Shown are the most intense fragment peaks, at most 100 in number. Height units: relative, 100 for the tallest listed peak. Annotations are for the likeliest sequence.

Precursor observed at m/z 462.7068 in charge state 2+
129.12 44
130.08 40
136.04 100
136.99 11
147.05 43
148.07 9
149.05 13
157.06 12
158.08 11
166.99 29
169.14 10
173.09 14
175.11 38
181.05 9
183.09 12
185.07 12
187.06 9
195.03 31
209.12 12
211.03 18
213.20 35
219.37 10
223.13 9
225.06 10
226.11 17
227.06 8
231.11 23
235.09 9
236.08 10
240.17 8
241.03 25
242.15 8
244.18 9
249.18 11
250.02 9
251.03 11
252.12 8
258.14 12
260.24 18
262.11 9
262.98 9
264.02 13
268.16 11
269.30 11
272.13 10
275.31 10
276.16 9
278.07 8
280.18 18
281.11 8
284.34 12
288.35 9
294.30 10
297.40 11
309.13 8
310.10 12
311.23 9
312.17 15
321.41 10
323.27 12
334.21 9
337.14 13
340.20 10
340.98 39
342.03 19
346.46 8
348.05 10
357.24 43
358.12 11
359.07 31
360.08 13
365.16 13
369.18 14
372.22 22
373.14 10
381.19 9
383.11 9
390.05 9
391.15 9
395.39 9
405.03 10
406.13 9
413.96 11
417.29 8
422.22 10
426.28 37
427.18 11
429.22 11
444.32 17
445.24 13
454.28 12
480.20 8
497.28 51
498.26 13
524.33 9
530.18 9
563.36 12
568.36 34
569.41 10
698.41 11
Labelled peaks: 147.05 = y1, 260.24 = y2, 357.24 = y3, 524.33 = y4, 129.12 = y1-H2O, 426.28 = y4-H3PO4, 497.28 = y5-H3PO4, 241.03 = b2-H2O, 312.17 = b3-H2O, 231.11 = a2, 568.36 = y6-H3PO4 or b5, 358.12 = y3+i, 427.18 = y4-H3PO4+i, 498.26 = y5-H3PO4+i
Best hit: EEAAS(+79.97)PLK 0.99
Elemental formula: C36H62N9O17P
Calculated mass: 923.4001 Da
Matched intensity: 24%
Measured neutral mass: 923.399 Da
Order taken from the database: E1-A4

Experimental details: The sample originates from Mus musculus. The mass spectrometer was Orbitrap Fusion Lumos. Fragment tolerance: 0.5 m/z.